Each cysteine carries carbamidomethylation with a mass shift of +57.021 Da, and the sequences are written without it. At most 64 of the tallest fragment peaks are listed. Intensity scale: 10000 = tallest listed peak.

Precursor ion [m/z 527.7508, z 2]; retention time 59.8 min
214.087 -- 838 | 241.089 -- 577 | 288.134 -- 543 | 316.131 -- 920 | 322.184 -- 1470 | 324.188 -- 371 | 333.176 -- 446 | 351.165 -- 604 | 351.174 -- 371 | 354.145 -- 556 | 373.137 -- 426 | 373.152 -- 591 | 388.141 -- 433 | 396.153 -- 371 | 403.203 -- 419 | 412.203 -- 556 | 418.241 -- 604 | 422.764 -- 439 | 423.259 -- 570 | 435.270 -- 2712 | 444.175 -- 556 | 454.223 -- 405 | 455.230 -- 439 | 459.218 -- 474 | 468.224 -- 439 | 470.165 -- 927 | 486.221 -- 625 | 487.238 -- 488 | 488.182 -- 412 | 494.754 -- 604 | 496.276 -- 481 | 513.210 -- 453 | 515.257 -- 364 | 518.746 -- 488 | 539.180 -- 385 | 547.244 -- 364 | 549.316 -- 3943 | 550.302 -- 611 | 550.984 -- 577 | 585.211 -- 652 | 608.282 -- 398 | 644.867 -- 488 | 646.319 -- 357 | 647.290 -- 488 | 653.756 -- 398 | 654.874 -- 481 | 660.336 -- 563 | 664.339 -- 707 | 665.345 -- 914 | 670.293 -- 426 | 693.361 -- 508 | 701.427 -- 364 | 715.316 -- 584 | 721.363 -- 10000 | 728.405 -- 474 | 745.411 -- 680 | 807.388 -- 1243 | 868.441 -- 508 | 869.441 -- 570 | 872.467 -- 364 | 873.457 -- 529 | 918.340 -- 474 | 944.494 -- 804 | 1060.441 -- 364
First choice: EGFGDNLFR
Estimated probability: 99%
Modifications: none; Formula: C47H67N13O15; Monoisotopic mass: 1053.4880 Da; Precursor mass error: -0.9 ppm; Share of listed intensity explained: 47%; Bond coverage: 6 of 8; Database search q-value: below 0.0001; Measured neutral mass: 1053.487 Da; Order not shown by the fragments: E1-G2, F8-R9
Fragment matches: b3-H2O = 316.131, y2 = 322.184, b4-H2O = 373.152, y3-NH3 = 418.241, y3 = 435.270, y8-H2O²⁺ = 454.223, b5-H2O = 488.182, parent-H2O²⁺ = 518.746, y4 = 549.316, y5-H2O = 646.319, y5 = 664.339, b7-H2O = 715.316, y6 = 721.363, y7 = 868.441

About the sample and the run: The material is from Flavobacterium johnsoniae. Sample details: medium: CYE medium. For digestion, trypsin was used. Instrument of acquisition: timsTOF Pro.